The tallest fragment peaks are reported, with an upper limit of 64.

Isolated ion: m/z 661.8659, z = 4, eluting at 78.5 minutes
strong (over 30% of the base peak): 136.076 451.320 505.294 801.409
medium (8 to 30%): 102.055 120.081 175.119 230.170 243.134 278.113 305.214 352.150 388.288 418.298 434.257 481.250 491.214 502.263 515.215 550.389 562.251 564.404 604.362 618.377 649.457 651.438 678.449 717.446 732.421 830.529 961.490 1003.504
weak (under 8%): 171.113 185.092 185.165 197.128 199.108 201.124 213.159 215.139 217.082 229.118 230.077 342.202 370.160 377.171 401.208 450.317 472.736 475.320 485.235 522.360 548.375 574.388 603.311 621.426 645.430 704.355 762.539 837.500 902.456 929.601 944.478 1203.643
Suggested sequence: [TMTpro]-EALNNDIELVLLTTPTTPTER - almost certain, 99%
Elemental formula: C109[13C]7H195N27[15N]2O40 | Error: +2.0 ppm | Explained intensity: 31% | Backbone bonds with an ion: 12 of 20 | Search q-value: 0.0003 | Precursor neutral mass: 2643.434 Da | Order taken from the database: N5-D6, I7-L12, P18-E20
Peak labels:
102.055 E immonium
175.119 y1
305.214 tag ion
342.202 internal-ELV
401.208 y7 2+
434.257 b1
485.235 y4-NH3
502.263 y4
505.294 b2
603.311 y5
618.377 b3
704.355 y6
732.421 b4
801.409 y7
902.456 y8
961.490 b6
1003.504 y9
Further peaks fit a co-eluting peptide: [TMTpro]-GLELLVSEGESIK[TMTpro], 3+, precursor 661.39. Ions: y1 451.320, b2 475.320, y2 564.404, b3 604.362, y3 651.438, b4 717.446, b5 830.529, y5 837.500, b6 929.601

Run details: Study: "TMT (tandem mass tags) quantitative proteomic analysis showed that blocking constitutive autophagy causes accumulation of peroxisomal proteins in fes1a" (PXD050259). Biological source: Arabidopsis thaliana. Conditions of this sample: material: seedlings; medium: MS solid medium. The digesting enzyme was trypsin. Precursors were fragmented using HCD; instrument: Q Exactive HF.